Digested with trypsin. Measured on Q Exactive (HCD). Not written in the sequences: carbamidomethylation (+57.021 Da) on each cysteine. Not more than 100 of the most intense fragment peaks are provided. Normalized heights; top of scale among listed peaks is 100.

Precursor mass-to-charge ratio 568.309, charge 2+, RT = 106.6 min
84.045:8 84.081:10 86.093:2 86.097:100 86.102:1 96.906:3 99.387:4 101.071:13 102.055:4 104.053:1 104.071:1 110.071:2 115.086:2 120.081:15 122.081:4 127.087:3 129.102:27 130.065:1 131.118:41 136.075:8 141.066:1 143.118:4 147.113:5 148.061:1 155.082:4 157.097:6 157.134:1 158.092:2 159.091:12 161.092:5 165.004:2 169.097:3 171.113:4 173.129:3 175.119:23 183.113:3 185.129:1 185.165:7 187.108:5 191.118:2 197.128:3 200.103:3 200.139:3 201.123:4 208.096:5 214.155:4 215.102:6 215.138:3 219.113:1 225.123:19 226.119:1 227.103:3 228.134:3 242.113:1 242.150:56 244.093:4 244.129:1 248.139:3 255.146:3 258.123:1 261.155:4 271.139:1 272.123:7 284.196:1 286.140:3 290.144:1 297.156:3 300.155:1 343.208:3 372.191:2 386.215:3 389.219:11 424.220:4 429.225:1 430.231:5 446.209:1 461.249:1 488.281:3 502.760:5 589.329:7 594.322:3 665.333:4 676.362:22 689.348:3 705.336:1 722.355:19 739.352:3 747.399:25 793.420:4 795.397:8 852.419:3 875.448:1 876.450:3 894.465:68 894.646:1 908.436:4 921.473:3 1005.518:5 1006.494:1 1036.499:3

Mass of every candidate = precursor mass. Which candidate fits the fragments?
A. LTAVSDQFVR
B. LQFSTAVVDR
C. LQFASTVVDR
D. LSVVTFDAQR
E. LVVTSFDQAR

C, peptide LQFASTVVDR.

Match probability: 0.99
Interpreted peaks: 175.119 is y1 +R, 290.144 is y2 +D, 488.281 is y4 +VV, 589.329 is y5 +T, 676.362 is y6 +S, 894.465 is y8 +FA, 242.150 is b2 +LQ, 389.219 is b3 +F, 747.399 is b7, 158.092 is y1-NH3, 876.450 is y8-H2O, 502.760 is y9-H2O^2+, 225.123 is b2-NH3, 372.191 is b3-NH3, 214.155 is a2, 173.129 is internal TV-CO, 183.113 is internal TV-H2O, 187.108 is internal VD-CO, 191.118 is internal FA-CO, 201.123 is internal TV, 215.102 is internal VD, 219.113 is internal FA, 84.045 is imm(Q-NH3), 86.097 is imm(L/I), 101.071 is imm(Q), 120.081 is imm(F)